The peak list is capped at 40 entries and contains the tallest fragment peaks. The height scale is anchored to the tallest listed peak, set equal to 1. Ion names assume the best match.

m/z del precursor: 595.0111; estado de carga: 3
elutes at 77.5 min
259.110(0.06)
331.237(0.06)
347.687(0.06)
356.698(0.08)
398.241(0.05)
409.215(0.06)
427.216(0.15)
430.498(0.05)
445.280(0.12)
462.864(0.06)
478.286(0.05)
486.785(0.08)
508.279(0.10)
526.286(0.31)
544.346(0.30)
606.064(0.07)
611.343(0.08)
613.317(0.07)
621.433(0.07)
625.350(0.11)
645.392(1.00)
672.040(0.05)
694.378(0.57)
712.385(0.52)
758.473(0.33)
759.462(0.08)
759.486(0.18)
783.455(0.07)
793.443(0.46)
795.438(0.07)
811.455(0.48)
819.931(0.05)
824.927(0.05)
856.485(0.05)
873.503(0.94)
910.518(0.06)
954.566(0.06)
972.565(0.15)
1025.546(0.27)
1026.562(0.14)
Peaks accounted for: {"y3 +LAK": 331.24, "y4 +N": 445.28, "y5 +V": 544.35, "y6 +T": 645.39, "y7 +L": 758.47, "y8 +D": 873.50, "y9 +V": 972.57, "y9^2": 486.79, "b5": 526.29, "b6 +V": 625.35, "b7 +S": 712.39, "b8 +V": 811.46, "b9 +V": 910.52, "b10 +D": 1025.55, "y8-17": 856.49, "y9-18": 954.57, "b5-18": 508.28, "b7-18": 694.38, "b8-18": 793.44, "a8": 783.46, "internal VNLA": 398.24, "internal PTLD": 427.22, "internal PTLDVS": 613.32}
Leading candidate: VPTLDVSVVDLTVNLAK (98%)
Bonds covered: 10 of 16; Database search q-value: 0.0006

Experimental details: Enzyme: trypsin. Note that the instrument was timsTOF Pro.